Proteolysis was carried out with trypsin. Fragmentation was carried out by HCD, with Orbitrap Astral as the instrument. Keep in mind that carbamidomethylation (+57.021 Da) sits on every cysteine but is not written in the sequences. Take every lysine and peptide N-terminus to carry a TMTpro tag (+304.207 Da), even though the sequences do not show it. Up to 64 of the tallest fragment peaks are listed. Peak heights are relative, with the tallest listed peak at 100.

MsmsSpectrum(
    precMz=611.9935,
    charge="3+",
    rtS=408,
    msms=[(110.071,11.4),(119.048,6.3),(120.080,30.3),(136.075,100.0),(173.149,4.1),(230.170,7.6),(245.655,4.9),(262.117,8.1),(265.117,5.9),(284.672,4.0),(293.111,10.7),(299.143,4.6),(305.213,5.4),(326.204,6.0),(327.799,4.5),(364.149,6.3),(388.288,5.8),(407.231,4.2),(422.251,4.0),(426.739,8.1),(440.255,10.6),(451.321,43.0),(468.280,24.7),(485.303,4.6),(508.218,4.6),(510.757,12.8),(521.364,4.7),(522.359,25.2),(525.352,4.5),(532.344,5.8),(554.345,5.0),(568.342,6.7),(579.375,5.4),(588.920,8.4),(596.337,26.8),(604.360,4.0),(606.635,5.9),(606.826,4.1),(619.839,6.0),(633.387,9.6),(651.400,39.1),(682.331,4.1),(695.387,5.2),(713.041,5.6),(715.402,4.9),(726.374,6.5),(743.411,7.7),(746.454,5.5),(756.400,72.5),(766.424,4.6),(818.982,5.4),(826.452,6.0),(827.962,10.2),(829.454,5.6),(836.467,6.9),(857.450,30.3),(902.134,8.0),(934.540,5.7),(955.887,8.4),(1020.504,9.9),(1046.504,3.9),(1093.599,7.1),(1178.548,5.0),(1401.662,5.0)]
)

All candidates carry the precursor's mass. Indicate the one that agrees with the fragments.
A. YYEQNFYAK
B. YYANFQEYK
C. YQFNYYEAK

It's C: YQFNYYEAK.

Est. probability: 99%
Marked peaks: Imm-F = 120.080, Imm-Y = 136.075, int(FN) = 262.117, intact tag = 305.213, y3 2+ = 326.204, int(YEA) = 364.149, y1 = 451.321, b1 = 468.280, y2 = 522.359, a2 = 568.342, b2 = 596.337, y3-H2O = 633.387, y3 = 651.400, a3 = 715.402, b3-NH3 = 726.374, b3 = 743.411, a4 = 829.454, b4 = 857.450, b5 = 1020.504